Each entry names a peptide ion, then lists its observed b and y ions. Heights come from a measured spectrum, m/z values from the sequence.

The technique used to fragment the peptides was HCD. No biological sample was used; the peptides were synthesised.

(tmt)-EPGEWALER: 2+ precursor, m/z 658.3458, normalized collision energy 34
359.213  100% b(1)
957.479  79% y(8)
175.119  54% y(1)
642.330  33% b(4)
674.362  25% y(5)
899.446  23% b(6)
1141.573  14% b(8)
828.409  12% b(5)
1012.530  10% b(7)
479.243  4% y(8)(2+)
488.283  4% y(4)
860.426  4% y(7)
304.162  3% y(2)
417.246  3% y(3)
456.266  2% b(2)
513.287  2% b(3)
803.405  2% y(6)

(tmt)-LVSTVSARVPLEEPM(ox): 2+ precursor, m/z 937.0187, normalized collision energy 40
343.254  100% b(1)
442.323  34% b(2)
263.106  32% y(2)
522.324  20% b(8)(2+)
630.402  17% b(4)
729.471  16% b(5)
166.053  15% y(1)
529.355  15% b(3)
741.448  14% b(12)(2+)
816.503  9% b(6)
887.540  5% b(7)
676.927  4% b(11)(2+)
805.969  4% b(13)(2+)
571.858  3% b(9)(2+)
620.385  2% b(10)(2+)
854.496  2% b(14)(2+)
1043.641  2% b(8)

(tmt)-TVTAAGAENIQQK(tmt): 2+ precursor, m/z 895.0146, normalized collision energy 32
331.218  100% b(1)
430.286  91% b(2)
602.371  91% b(4)
673.408  86% b(5)
531.334  83% b(3)
1116.621  83% y(8)
376.276  81% y(1)
504.334  81% y(2)
632.393  80% y(3)
1187.658  63% y(9)
1359.743  59% y(11)
1044.552  50% b(9)
859.520  48% y(5)
1258.695  45% y(10)
930.509  44% b(8)
730.430  43% b(6)
801.467  38% b(7)
1157.636  36% b(10)
988.562  33% y(6)
1458.811  30% y(12)
745.477  29% y(4)
1285.695  25% b(11)
1059.600  22% y(7)
1413.754  15% b(12)
680.375  2% y(11)(2+)

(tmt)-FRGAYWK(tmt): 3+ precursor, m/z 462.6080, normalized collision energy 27
376.276  100% y(1)
562.355  70% y(2)
267.173  45% b(2)(2+)
398.731  30% y(4)(2+)
281.681  29% y(2)(2+)
412.734  26% b(5)(2+)
505.774  19% b(6)(2+)
363.213  12% y(3)(2+)
725.418  12% y(3)
331.203  10% b(4)(2+)
295.684  9% b(3)(2+)
853.477  7% y(5)
796.456  4% y(4)
377.239  3% b(1)

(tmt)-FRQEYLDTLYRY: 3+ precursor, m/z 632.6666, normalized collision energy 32
591.311  100% b(7)(2+)
715.377  61% y(5)
698.377  45% b(9)(2+)
830.404  39% y(6)
641.835  32% b(8)(2+)
395.724  29% b(4)(2+)
943.488  26% y(7)
1106.552  23% y(8)
779.909  17% b(10)(2+)
501.246  14% y(3)
533.798  10% b(6)(2+)
614.330  10% y(4)
477.256  9% b(5)(2+)
267.173  8% b(2)(2+)
1235.594  8% y(9)
182.081  7% y(1)
338.182  5% y(2)
1181.615  5% b(7)
1282.663  4% b(8)
1363.653  4% y(10)
331.203  3% b(3)(2+)

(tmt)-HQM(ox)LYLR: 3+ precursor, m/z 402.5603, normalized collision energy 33
367.229  100% b(1)
248.147  99% b(2)(2+)
451.266  61% y(3)
321.665  41% b(3)(2+)
175.119  39% y(1)
564.350  39% y(4)
288.203  34% y(2)
184.118  27% b(1)(2+)
495.288  18% b(2)
378.207  8% b(4)(2+)
642.323  3% b(3)
711.386  3% y(5)
226.137  2% y(3)(2+)
282.679  2% y(4)(2+)
356.197  2% y(5)(2+)